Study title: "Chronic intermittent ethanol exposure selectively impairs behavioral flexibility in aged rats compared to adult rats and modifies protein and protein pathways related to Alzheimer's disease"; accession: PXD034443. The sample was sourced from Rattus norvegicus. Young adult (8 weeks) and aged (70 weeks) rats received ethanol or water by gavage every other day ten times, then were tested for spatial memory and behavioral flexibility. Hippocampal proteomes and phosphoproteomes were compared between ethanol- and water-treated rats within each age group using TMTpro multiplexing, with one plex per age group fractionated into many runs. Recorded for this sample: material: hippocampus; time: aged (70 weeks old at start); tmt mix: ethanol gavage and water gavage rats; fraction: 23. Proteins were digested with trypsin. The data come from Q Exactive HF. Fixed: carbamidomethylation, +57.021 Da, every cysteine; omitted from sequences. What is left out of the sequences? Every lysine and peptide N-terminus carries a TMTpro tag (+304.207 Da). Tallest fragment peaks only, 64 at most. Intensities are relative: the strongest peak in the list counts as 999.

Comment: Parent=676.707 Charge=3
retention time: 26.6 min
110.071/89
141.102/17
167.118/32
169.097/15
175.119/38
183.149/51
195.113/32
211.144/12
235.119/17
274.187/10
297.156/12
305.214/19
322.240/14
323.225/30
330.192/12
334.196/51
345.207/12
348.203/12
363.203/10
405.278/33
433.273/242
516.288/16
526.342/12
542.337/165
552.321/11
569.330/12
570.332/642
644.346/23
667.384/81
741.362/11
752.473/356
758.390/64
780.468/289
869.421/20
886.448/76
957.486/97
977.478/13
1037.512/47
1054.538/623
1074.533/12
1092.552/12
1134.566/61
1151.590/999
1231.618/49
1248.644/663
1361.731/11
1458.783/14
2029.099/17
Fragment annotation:
175.119: y1 +R
274.187: y2 +V
516.288: y4 +NQ
644.346: y5 +Q
758.390: y6 +N
886.448: y7 +Q
957.486: y8 +A
1054.538: y9 +P
1151.590: y10 +P
1248.644: y11 +P
1361.731: y12 +L
1458.783: y13 +P
433.273: b1 +Q
570.332: b2 +H
667.384: b3 +P
334.196: b3 2+
780.468: b4 +L
741.362: y6-NH3
869.421: y7-NH3
1037.512: y9-NH3
1134.566: y10-NH3
1231.618: y11-NH3
552.321: b2-H2O
405.278: a1
542.337: a2
752.473: a4
141.102: internal-PA-CO
167.118: internal-PP-CO
169.097: internal-PA
183.149: internal-PL-CO
195.113: internal-PP
211.144: internal-PL
235.119: internal-HP
297.156: internal-PAQ
348.203: internal-HPL
363.203: internal-PPPA
110.071: imm H
305.214: whole tag
Top hit: QHPLPPPAQNQNQVR
Confidence in the match: very strong, 99%
Competing matches: none
PTMs: only the fixed ones
Calculated mass: 2027.0985 Da
Explained intensity: 97%
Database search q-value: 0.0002
Source protein: Zyxin (Zyx, D4A7U1)
Protein positions: 424-438
Observed mass: 2027.099 Da
Stretches of unproven order: N12-Q13